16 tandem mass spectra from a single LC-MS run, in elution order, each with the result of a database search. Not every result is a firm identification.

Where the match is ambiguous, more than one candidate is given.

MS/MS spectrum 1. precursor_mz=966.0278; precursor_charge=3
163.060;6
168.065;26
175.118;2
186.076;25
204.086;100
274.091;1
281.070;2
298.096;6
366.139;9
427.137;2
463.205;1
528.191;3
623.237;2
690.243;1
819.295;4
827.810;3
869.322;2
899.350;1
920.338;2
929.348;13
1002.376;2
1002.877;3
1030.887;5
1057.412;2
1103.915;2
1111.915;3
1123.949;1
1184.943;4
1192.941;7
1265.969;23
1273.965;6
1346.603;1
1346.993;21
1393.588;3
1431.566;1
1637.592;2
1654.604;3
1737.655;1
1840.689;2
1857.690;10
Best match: C(cam)HEGN(HexNAc3Hex3Fuc1)GTFEC(cam)GAC(cam)R
Probability: 90%
Ion assignments: [(168.065, "oxonium HexNAc-2H2O"), (175.118, "y1"), (186.076, "oxonium HexNAc-H2O"), (204.086, "oxonium HexNAc"), (298.096, "b2"), (366.139, "oxonium HexHexNAc"), (427.137, "b3"), (463.205, "y4"), (528.191, "oxonium Hex2HexNAc"), (623.237, "y5"), (827.810, "Y0++"), (899.350, "y7"), (929.348, "Y1++"), (1002.376, "Y1+Fuc++"), (1002.877, "Y1+Fuc++ iso1"), (1030.887, "Y2++"), (1057.412, "y9"), (1103.915, "Y2+Fuc++"), (1111.915, "Y3++"), (1192.941, "Y4++"), (1273.965, "Y5++"), (1654.604, "Y0"), (1857.690, "Y1")]

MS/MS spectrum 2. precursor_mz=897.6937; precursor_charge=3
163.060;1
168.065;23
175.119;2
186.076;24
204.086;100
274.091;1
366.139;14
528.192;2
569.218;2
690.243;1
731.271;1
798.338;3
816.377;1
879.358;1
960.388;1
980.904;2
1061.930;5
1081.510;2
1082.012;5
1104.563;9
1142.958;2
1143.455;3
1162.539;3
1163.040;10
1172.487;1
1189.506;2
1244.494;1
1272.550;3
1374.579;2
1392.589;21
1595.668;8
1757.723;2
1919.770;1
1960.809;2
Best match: no reliable match

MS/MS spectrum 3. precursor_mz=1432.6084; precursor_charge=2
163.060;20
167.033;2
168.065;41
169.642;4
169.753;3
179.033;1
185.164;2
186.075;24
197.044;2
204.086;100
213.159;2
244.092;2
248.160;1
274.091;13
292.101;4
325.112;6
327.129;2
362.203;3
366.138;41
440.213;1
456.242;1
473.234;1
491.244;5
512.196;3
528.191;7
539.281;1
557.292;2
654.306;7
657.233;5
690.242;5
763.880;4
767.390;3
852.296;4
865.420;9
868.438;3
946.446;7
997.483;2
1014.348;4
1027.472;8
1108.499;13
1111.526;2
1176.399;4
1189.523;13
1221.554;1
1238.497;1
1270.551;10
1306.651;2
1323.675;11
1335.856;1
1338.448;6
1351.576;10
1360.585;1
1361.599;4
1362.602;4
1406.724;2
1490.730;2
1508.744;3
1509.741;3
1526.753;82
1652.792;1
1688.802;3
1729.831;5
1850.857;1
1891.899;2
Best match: IVNETLYENTK, glycosylated (about 1541 Da of glycan, composition uncertain)
Probability: 90%
Ion assignments: [(168.065, "oxonium HexNAc-2H2O"), (185.164, "a2"), (186.075, "oxonium HexNAc-H2O"), (204.086, "oxonium HexNAc"), (213.159, "b2"), (244.092, "internal NE"), (248.160, "y2"), (362.203, "y3"), (366.138, "oxonium HexHexNAc"), (456.242, "b4"), (473.234, "y4-H2O"), (491.244, "y4"), (528.191, "oxonium Hex2HexNAc"), (539.281, "b5-H2O"), (557.292, "b5"), (654.306, "y5"), (763.880, "Y1++"), (767.390, "y6"), (865.420, "Y2++"), (868.438, "y7"), (946.446, "Y3++"), (997.483, "y8"), (1027.472, "Y4++"), (1108.499, "Y5++"), (1111.526, "y9"), (1323.675, "Y0"), (1526.753, "Y1"), (1729.831, "Y2"), (1891.899, "Y3")]

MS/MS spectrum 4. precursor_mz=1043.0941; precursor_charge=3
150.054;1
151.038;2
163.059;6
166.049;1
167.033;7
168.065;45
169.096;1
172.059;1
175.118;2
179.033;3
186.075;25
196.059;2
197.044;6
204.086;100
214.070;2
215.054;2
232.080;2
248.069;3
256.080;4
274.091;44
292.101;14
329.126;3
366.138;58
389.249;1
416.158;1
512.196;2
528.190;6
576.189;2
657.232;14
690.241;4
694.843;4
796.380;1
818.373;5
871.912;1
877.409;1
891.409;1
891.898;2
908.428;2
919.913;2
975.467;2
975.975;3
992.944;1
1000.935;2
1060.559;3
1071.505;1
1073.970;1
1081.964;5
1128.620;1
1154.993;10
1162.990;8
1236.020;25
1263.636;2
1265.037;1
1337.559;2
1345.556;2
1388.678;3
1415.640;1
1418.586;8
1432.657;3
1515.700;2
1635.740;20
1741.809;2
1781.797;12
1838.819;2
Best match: SC(cam)PAC(cam)PGSN(HexNAc3Hex4Fuc1NeuAc1)ITIR
Probability: 90%
Ion assignments: [(168.065, "oxonium HexNAc-2H2O"), (169.096, "internal PA"), (175.118, "y1"), (186.075, "oxonium HexNAc-H2O"), (204.086, "oxonium HexNAc"), (248.069, "b2"), (274.091, "oxonium NeuAc-H2O"), (292.101, "oxonium NeuAc"), (329.126, "internal C(cam)PA"), (366.138, "oxonium HexHexNAc"), (389.249, "y3"), (416.158, "b4"), (512.196, "oxonium HexHexNAcFuc"), (528.190, "oxonium Hex2HexNAc"), (576.189, "b5"), (657.232, "oxonium HexHexNAcNeuAc"), (818.373, "Y1++"), (891.409, "Y1+Fuc++"), (919.913, "Y2++"), (992.944, "Y2+Fuc++"), (1000.935, "Y3++"), (1081.964, "Y4++"), (1162.990, "Y5++"), (1432.657, "Y0"), (1635.740, "Y1"), (1781.797, "Y1+Fuc"), (1838.819, "Y2")]

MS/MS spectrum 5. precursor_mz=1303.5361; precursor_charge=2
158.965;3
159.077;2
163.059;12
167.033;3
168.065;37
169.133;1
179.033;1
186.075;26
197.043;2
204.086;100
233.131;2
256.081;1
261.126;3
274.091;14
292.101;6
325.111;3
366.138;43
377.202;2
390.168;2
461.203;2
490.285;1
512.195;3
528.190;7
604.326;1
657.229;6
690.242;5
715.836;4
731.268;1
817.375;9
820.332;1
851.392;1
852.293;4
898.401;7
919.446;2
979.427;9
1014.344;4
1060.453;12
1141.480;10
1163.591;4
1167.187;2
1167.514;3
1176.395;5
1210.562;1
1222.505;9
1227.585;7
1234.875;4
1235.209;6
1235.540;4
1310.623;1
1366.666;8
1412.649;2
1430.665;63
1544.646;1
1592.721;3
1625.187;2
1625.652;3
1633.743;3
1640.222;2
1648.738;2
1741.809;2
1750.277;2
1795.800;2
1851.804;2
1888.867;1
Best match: M(ox)LEAYNLTEK with an N-glycan of about 1378 Da, composition not settled
Probability: 90%
Ion assignments: [(168.065, "oxonium HexNAc-2H2O"), (186.075, "oxonium HexNAc-H2O"), (204.086, "oxonium HexNAc"), (233.131, "a2"), (261.126, "b2"), (366.138, "oxonium HexHexNAc"), (377.202, "y3"), (390.168, "b3"), (461.203, "b4"), (490.285, "y4"), (528.190, "oxonium Hex2HexNAc"), (604.326, "y5"), (715.836, "Y1++"), (817.375, "Y2++"), (851.392, "b7"), (898.401, "Y3++"), (979.427, "Y4++"), (1060.453, "Y5++"), (1227.585, "Y0"), (1430.665, "Y1"), (1633.743, "Y2"), (1795.800, "Y3")]

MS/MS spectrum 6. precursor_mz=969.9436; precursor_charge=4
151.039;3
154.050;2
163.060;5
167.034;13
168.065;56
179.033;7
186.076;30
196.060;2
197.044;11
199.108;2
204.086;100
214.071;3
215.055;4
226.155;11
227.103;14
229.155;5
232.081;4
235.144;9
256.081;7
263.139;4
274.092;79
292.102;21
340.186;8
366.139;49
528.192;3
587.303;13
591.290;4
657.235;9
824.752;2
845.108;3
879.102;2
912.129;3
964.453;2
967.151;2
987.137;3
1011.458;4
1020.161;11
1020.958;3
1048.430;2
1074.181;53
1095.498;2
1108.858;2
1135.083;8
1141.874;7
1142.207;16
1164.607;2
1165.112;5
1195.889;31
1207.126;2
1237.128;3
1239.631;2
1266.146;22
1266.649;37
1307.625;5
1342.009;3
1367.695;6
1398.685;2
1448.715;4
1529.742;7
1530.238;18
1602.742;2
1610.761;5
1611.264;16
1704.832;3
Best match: no confident match

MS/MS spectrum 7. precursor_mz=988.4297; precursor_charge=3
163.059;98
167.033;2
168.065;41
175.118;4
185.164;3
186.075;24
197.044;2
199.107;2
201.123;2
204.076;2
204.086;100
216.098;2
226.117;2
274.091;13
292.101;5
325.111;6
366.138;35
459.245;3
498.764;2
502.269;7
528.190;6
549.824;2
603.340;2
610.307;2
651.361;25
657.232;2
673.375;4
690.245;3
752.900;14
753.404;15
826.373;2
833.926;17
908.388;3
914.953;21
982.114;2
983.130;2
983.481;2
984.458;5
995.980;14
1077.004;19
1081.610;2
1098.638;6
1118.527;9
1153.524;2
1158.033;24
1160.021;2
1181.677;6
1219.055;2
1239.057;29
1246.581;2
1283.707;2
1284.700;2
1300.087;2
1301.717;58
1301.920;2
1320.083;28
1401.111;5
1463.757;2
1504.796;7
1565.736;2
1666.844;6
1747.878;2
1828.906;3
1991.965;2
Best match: LVNVTIHFR with an N-glycan of about 1865 Da, composition not settled
Probability: 90%
Ion assignments: [(168.065, "oxonium HexNAc-2H2O"), (175.118, "y1"), (185.164, "a2"), (186.075, "oxonium HexNAc-H2O"), (201.123, "internal VT"), (204.086, "oxonium HexNAc"), (366.138, "oxonium HexHexNAc"), (459.245, "y3"), (502.269, "Y2+++"), (528.190, "oxonium Hex2HexNAc"), (549.824, "Y0++"), (610.307, "Y4+++"), (651.361, "Y1++"), (673.375, "y5"), (752.900, "Y2++"), (753.404, "Y2++ iso1"), (833.926, "Y3++"), (914.953, "Y4++"), (995.980, "Y5++"), (1098.638, "Y0"), (1301.717, "Y1"), (1504.796, "Y2"), (1666.844, "Y3"), (1828.906, "Y4")]

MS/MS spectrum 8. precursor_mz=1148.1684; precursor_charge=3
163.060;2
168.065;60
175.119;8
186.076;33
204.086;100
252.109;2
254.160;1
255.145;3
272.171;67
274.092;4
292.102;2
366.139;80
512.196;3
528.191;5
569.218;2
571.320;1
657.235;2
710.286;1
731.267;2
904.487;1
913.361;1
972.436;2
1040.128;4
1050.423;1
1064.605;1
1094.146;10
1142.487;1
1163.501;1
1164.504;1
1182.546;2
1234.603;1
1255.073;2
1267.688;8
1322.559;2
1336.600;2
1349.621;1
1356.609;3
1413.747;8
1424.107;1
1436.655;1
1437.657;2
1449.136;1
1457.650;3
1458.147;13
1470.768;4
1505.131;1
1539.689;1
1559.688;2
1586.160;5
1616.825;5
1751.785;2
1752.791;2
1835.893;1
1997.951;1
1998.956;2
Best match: no peptide assigned

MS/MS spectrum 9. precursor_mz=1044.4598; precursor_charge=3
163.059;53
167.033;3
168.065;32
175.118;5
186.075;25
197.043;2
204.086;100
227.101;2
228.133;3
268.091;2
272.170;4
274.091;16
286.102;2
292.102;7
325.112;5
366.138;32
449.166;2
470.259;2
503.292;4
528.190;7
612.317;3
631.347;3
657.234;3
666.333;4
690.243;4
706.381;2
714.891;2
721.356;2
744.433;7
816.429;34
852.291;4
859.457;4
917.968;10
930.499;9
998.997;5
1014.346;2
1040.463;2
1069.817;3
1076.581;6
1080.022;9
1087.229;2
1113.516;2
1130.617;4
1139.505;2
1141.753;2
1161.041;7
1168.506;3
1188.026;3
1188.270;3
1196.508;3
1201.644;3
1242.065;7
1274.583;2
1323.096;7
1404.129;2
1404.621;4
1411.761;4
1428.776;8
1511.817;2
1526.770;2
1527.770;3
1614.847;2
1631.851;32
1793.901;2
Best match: LNASIADLQSQLR with an N-glycan of about 1703 Da, composition not settled
Probability: 90%
Ion assignments: [(168.065, "oxonium HexNAc-2H2O"), (175.118, "y1"), (186.075, "oxonium HexNAc-H2O"), (204.086, "oxonium HexNAc"), (228.133, "b2"), (366.138, "oxonium HexHexNAc"), (503.292, "y4"), (528.190, "oxonium Hex2HexNAc"), (612.317, "Y2+++"), (631.347, "y5"), (666.333, "Y3+++"), (714.891, "Y0++"), (744.433, "y6"), (816.429, "Y1++"), (859.457, "y7"), (917.968, "Y2++"), (930.499, "y8"), (998.997, "Y3++"), (1080.022, "Y4++"), (1130.617, "y10"), (1161.041, "Y5++"), (1201.644, "y11"), (1428.776, "Y0"), (1631.851, "Y1")]

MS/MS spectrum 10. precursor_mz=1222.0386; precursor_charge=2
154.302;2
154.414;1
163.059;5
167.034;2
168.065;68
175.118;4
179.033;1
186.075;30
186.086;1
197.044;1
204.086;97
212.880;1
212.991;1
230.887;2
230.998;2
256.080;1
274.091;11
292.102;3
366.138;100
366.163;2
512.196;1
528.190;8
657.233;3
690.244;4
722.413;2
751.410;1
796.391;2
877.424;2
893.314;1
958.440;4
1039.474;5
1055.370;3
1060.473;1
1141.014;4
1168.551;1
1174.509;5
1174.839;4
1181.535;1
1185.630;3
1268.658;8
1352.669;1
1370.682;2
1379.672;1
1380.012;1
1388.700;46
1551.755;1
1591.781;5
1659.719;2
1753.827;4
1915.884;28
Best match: SYNVTSVLFR plus an N-glycan near 1257 Da; its composition is open
Probability: 90%
Ion assignments: [(168.065, "oxonium HexNAc-2H2O"), (175.118, "y1"), (186.075, "oxonium HexNAc-H2O"), (204.086, "oxonium HexNAc"), (366.138, "oxonium HexHexNAc"), (528.190, "oxonium Hex2HexNAc"), (722.413, "y6"), (796.391, "Y2++"), (877.424, "Y3++"), (958.440, "Y4++"), (1039.474, "Y5++"), (1185.630, "Y0"), (1388.700, "Y1"), (1591.781, "Y2"), (1753.827, "Y3"), (1915.884, "Y4")]

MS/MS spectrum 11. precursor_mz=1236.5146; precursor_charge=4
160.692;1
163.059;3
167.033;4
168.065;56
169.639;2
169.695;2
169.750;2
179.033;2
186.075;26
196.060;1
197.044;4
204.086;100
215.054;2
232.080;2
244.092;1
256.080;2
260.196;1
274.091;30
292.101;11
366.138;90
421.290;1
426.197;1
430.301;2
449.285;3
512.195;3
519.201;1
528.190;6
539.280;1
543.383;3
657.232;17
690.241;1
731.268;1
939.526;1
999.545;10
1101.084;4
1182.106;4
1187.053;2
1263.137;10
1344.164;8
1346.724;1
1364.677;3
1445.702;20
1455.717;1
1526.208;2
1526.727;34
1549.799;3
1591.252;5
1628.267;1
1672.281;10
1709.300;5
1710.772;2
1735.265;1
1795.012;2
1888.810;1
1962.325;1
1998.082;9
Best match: unidentified

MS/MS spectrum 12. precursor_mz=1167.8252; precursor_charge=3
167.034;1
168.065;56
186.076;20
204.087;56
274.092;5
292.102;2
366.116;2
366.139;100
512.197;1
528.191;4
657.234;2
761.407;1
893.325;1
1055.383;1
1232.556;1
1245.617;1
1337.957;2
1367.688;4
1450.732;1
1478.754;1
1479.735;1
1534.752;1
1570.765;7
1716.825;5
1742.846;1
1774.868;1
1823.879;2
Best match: not identified

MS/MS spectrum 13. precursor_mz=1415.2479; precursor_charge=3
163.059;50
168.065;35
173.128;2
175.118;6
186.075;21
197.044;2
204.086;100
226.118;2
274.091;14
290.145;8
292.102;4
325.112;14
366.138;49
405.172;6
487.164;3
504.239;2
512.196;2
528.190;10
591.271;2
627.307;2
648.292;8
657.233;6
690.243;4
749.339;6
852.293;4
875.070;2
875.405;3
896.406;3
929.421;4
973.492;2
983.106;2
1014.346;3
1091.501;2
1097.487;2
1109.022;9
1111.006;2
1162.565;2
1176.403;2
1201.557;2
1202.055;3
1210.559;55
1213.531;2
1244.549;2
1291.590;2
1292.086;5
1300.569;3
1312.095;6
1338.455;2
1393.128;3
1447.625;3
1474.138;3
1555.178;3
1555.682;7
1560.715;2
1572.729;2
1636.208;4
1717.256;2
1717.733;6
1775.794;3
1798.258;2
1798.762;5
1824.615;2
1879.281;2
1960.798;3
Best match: SLGSGGSVSQLFSNFTGSVDDR plus an N-glycan near 2027 Da; its composition is open
Probability: 90%
Ion assignments: [(168.065, "oxonium HexNAc-2H2O"), (173.128, "a2"), (175.118, "y1"), (186.075, "oxonium HexNAc-H2O"), (204.086, "oxonium HexNAc"), (290.145, "y2"), (366.138, "oxonium HexHexNAc"), (405.172, "y3"), (504.239, "y4"), (528.190, "oxonium Hex2HexNAc"), (591.271, "y5"), (627.307, "b8-H2O"), (648.292, "y6"), (749.339, "y7"), (875.070, "Y2+++"), (875.405, "Y2+++ iso1"), (896.406, "y8"), (973.492, "b11"), (983.106, "Y4+++"), (1097.487, "y10"), (1109.022, "Y0++"), (1210.559, "Y1++"), (1244.549, "y11"), (1312.095, "Y2++"), (1393.128, "Y3++"), (1474.138, "Y4++"), (1555.178, "Y5++"), (1555.682, "y14-NH3"), (1572.729, "y14")]

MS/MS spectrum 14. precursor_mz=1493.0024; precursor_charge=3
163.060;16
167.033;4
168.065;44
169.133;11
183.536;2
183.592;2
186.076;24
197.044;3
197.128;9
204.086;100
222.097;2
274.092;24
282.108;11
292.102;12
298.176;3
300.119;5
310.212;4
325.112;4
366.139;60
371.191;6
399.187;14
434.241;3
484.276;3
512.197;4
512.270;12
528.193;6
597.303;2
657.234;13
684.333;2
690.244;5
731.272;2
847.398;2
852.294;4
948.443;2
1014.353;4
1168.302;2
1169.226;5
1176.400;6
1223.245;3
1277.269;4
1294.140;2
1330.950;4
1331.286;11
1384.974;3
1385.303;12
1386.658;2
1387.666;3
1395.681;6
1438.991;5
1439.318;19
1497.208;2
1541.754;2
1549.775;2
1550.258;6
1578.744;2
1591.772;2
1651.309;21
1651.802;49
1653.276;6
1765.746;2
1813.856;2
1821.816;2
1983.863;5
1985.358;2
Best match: DSPVLPVTLQC(cam)NLTSSSHTLTYSYWTK with an N-glycan of about 1378 Da, composition not settled
Probability: 90%
Ion assignments: [(168.065, "oxonium HexNAc-2H2O"), (169.133, "internal PV-CO"), (186.076, "oxonium HexNAc-H2O"), (197.128, "internal PV"), (204.086, "oxonium HexNAc"), (282.108, "b3-H2O"), (298.176, "internal PVT"), (300.119, "b3"), (310.212, "internal PVL"), (366.139, "oxonium HexHexNAc"), (371.191, "a4"), (399.187, "b4"), (434.241, "y3"), (484.276, "a5"), (512.270, "b5"), (528.193, "oxonium Hex2HexNAc"), (597.303, "y4"), (684.333, "y5"), (847.398, "y6"), (948.443, "y7"), (1330.950, "Y5+++"), (1331.286, "Y5+++ iso1"), (1386.658, "y11"), (1387.666, "y11 iso1"), (1651.309, "Y1++"), (1651.802, "Y1++ iso1")]

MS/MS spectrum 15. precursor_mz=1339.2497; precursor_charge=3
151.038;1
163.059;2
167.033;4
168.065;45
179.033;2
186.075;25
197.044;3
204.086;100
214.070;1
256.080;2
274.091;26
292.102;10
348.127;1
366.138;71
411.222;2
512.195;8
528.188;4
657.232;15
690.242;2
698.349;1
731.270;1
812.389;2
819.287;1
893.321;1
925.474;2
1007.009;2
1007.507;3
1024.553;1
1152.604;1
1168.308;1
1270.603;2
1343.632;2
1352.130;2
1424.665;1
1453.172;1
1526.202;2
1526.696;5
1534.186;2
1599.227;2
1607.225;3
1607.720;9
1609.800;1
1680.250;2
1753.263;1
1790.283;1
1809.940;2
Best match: LNDTTLQVLNTWYTK with an N-glycan of about 2206 Da, composition not settled
Probability: 90%
Ion assignments: [(168.065, "oxonium HexNAc-2H2O"), (186.075, "oxonium HexNAc-H2O"), (204.086, "oxonium HexNAc"), (274.091, "oxonium NeuAc-H2O"), (292.102, "oxonium NeuAc"), (366.138, "oxonium HexHexNAc"), (411.222, "y3"), (512.195, "oxonium HexHexNAcFuc"), (528.188, "oxonium Hex2HexNAc"), (657.232, "oxonium HexHexNAcNeuAc"), (698.349, "y5"), (812.389, "y6"), (925.474, "y7"), (1007.009, "Y1++"), (1007.507, "y8-NH3"), (1024.553, "y8"), (1152.604, "y9"), (1270.603, "Y4++"), (1809.940, "Y0")]

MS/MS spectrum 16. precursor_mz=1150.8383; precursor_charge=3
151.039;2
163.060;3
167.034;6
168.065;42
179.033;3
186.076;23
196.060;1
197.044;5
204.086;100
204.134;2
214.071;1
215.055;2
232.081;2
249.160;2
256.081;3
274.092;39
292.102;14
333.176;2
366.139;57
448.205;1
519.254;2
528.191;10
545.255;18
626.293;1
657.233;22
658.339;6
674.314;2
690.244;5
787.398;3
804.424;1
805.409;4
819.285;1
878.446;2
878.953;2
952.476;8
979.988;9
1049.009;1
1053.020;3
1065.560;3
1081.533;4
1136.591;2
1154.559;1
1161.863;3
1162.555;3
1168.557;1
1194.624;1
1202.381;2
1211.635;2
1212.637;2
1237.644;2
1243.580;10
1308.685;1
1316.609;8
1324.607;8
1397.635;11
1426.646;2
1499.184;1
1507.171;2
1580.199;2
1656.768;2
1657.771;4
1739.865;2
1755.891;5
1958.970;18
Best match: YLGN(HexNAc3Hex4Fuc1NeuAc1)ATAIFFLPDEGK
Probability: 90%
Ion assignments: [(168.065, "oxonium HexNAc-2H2O"), (186.076, "oxonium HexNAc-H2O"), (204.086, "oxonium HexNAc"), (204.134, "y2"), (249.160, "a2"), (274.092, "oxonium NeuAc-H2O"), (292.102, "oxonium NeuAc"), (333.176, "y3"), (366.139, "oxonium HexHexNAc"), (448.205, "y4"), (519.254, "b5"), (528.191, "oxonium Hex2HexNAc"), (545.255, "y5"), (657.233, "oxonium HexHexNAcNeuAc"), (658.339, "y6"), (674.314, "b7-NH3"), (787.398, "b8-NH3"), (804.424, "b8"), (805.409, "y7"), (878.446, "Y0++"), (878.953, "Y0++ iso1"), (952.476, "y8"), (979.988, "Y1++"), (1053.020, "Y1+Fuc++"), (1065.560, "y9"), (1081.533, "b10-NH3"), (1136.591, "y10"), (1154.559, "Y2+Fuc++"), (1162.555, "Y3++"), (1194.624, "b11-NH3"), (1211.635, "b11"), (1212.637, "b11 iso1"), (1237.644, "y11"), (1243.580, "Y4++"), (1308.685, "b12"), (1324.607, "Y5++"), (1755.891, "Y0"), (1958.970, "Y1")]

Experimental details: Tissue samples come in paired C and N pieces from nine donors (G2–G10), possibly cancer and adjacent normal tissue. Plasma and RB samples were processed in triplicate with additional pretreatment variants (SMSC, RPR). Digestion protease: trypsin. MS/MS fragmentation: HCD.